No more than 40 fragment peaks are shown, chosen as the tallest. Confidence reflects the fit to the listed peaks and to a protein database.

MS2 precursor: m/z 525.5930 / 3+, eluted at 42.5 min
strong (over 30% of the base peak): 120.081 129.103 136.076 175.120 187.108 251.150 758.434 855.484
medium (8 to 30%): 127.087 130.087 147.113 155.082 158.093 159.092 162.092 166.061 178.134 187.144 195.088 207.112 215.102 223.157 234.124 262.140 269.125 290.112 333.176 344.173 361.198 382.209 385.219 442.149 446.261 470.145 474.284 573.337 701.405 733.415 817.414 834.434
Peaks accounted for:
- y1, 175.120
- y2, 361.198
- y3, 474.284
- y5, 701.405
- y6, 758.434
- y7, 855.484
- b2, 251.150
- y1-NH3, 158.093
- y2-NH3, 344.173
- a2, 223.157
- int PGN, 269.125
- int PGNI, 382.209
- int HGDC(+57.02), 470.145
- Imm-W, 159.092
Possible peptides: {"LHGDC(+57.02)HPGNILWR": "firm"}
Modified residues: carbamidomethylation on C5
Calculated mass: 1573.7572 Da
Matched intensity: 37%
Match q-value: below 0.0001
Protein: Stress response kinase A (rdoA, B4EZ69)
Position in protein: 201-213
Stretches of unproven order: L1-H2, G3-H6, N9-I10

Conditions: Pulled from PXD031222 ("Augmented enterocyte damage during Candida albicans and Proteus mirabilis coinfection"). Species in the dataset: Candida albicans and Proteus mirabilis HI4320. Sample details: strain: HI4320; medium: KBM cell culture medium; treatment: none (unconditioned medium); time: 5 h. The protease here was trypsin. Recorded on Q Exactive HF.